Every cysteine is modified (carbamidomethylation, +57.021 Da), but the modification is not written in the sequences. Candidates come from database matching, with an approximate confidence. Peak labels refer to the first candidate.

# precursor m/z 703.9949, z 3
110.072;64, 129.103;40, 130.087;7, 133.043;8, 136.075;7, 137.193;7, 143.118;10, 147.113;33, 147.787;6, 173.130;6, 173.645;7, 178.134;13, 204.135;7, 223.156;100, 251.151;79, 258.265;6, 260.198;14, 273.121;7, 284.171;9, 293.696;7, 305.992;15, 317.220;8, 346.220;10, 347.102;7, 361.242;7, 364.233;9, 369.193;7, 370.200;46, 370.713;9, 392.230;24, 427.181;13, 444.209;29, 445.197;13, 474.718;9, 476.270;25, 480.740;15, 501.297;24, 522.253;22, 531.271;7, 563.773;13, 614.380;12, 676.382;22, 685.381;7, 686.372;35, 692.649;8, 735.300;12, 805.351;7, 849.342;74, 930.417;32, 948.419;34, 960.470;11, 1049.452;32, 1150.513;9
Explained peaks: y1 +K (147.113), y2 +H (284.171), y3 +C (444.209), y6 +D(-h2o)GH (735.300), y7 +N (849.342), y8 +V (948.419), y8++ (474.718), y9 +T (1049.452), y10 +T (1150.513), y14++ (805.351), y16++ +HL (930.417), b2 +HI (251.151), b4 +HL (501.297), b5 +I (614.380), b8 +CGE (960.470), b8++ (480.740), b9++ +T (531.271), y1-H2O (129.103), y1-NH3 (130.087), y3-NH3 (427.181), b3-H2O (370.200), b9-H2O++ (522.253), a2 (223.156), int(CGE) (347.102), int(IHL) (364.233), H immonium (110.072), C(cam) immonium (133.043)
Best candidate: HIHLICGETTVND(-h2o)GHCHK
Probability correct: 85%
Modified residues: dehydration on D13; Chemical formula: C88H136N30O27S2; Calculated monoisotopic mass: 2108.9633 Da; Mass error: -0.2 ppm; Intensity explained: 71%; From protein: YmaF family (CD630_36200, Q181M3); Taxon: Clostridioides difficile; Measured neutral mass: 2108.963 Da; Stretches of unproven order: H1-I2, H3-L4, C6-E8, D13-H15

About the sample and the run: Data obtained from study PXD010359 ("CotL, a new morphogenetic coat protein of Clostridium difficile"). Species sampled: Clostridioides difficile 630. Conditions of this sample: strain: 630; material: spores; extract: total spore proteins, urea 8 M. Digestion was done with trypsin. Recorded with HCD fragmentation (instrument: Q Exactive HF).